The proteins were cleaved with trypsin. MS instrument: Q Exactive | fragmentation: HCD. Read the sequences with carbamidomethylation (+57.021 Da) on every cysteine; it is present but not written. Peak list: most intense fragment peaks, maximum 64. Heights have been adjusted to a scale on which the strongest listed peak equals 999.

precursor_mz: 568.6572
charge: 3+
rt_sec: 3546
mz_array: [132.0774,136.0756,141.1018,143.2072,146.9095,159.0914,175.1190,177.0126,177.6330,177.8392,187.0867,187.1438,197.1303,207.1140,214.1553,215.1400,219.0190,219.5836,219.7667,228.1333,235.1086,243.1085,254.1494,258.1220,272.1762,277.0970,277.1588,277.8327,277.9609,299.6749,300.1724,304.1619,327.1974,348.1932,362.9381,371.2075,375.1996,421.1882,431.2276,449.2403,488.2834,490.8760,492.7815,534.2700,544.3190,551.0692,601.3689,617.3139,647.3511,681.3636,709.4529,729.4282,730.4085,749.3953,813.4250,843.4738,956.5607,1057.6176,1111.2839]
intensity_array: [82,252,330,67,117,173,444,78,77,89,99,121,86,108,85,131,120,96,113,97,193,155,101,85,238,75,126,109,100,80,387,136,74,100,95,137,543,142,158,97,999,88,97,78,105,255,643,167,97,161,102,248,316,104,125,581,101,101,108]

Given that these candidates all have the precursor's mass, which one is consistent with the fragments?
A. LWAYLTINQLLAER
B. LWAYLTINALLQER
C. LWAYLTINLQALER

Pick A, LWAYLTINQLLAER.

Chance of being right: 0.99
Fragment annotation:
y4: 488.28
y5: 601.37
y7: 843.47
y3: 375.20
y1: 175.12
b2: 300.17
immonium Y: 136.08
y6: 729.43
a2: 272.18
int(AY): 235.11
immonium W: 159.09
int(NQ): 243.11
int(WAY): 421.19
b3: 371.21
y2: 304.16
int(LT): 215.14
int(LT-CO): 187.14
int(AY-CO): 207.11
y9: 1057.62
y8: 956.56
int(AYL): 348.19
b5: 647.35
int(AYLT): 449.24
int(IN): 228.13
int(LT-H2O): 197.13
int(WA): 258.12
b4: 534.27